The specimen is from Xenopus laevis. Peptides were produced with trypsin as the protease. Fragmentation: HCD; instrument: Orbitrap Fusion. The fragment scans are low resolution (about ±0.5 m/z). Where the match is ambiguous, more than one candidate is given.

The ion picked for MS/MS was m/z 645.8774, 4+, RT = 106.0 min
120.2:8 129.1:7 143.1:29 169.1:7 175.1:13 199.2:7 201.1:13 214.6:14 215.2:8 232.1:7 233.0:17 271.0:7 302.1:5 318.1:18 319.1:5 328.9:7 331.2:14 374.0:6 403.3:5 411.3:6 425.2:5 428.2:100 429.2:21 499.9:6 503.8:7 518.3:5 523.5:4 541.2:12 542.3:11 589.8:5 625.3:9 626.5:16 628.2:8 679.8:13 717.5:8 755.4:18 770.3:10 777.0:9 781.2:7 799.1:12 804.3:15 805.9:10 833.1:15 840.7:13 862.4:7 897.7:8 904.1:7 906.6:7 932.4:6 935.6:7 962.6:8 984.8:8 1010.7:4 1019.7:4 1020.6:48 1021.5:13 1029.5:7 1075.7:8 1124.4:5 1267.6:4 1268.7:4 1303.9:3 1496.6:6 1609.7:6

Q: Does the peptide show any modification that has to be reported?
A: Modifications to report: none.

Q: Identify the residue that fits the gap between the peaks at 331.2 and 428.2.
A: The match is proline (P): gap 97.0, residue mass 97.1.

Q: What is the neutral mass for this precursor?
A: Applying (m/z − 1.00728) × 4 yields 2579.480 Da.

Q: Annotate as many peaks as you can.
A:
- 175.1: y1 +R
- 232.1: y2 +G
- 331.2: y3 +V
- 428.2: y4 +P
- 214.6: y4(2+)
- 541.2: y5 +L
- 770.3: y7 +ND
- 833.1: y15(2+)
- 679.8: y18(3+) +DEK
- 1075.7: y19(2+) +I
- 717.5: y19(3+)
- 755.4: y20(3+) +I
- 318.1: b3 +GLF
- 799.1: b14(2+)
- 1020.6: b18(2+)
- 411.3: y4-NH3
- 143.1: a2
- 403.3: a4
- 804.3: y14(2+) or y21(3+)
- 840.7: b15-H2O(2+) or b15-NH3(2+)
- 120.2: Imm-F
- 429.2: y4 M+1

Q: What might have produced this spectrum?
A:
  GLFIIDEKGILRQITINDLPVGR	99%